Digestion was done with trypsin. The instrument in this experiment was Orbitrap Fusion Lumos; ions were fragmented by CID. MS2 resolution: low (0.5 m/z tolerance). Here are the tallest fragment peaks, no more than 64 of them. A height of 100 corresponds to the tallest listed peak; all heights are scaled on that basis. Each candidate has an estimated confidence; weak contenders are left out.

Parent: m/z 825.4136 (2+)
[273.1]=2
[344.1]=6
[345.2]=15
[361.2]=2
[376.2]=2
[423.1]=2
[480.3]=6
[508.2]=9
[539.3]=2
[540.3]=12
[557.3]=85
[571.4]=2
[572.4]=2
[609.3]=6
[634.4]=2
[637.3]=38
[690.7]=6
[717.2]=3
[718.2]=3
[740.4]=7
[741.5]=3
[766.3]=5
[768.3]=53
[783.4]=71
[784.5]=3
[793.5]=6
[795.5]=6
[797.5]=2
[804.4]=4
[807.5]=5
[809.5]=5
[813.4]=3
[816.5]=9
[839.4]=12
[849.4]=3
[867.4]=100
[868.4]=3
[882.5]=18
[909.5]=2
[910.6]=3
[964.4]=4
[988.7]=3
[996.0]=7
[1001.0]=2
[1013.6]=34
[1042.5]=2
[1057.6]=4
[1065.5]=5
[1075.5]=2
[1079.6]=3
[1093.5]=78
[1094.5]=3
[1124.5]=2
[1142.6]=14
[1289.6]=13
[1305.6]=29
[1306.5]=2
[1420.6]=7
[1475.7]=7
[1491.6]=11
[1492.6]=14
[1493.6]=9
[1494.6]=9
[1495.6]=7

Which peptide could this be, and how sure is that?
[TMT6plex]-DYEMVPEPVWR, very high, 99%

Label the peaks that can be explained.
344.1 (y(2)-NH3+), 345.2 (b(1)+), 361.2 (y(2)+), 480.3 (a(2)+), 508.2 (b(2)+), 539.3 (y(4)-H2O+), 540.3 (y(4)-NH3+), 557.3 (y(4)+), 609.3 (a(3)+), 637.3 (b(3)+), 740.4 (a(4)+), 766.3 (y(6)-NH3+), 768.3 (b(4)+), 783.4 (y(6)+), 784.5 (y(6)+ 13C), 816.5 (precursor-H2O++), 839.4 (a(5)+), 849.4 (b(5)-H2O+), 867.4 (b(5)+), 868.4 (b(5)+ 13C), 882.5 (y(7)+), 964.4 (b(6)+), 1013.6 (y(8)+), 1065.5 (a(7)+), 1075.5 (b(7)-H2O+), 1093.5 (b(7)+), 1094.5 (b(7)+ 13C), 1124.5 (y(9)-H2O+), 1142.6 (y(9)+), 1289.6 (b(9)+), 1305.6 (y(10)+), 1306.5 (y(10)+ 13C), 1475.7 (b(10)+)

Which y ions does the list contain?
y2, y4, y6, y7, y8, y9 and y10.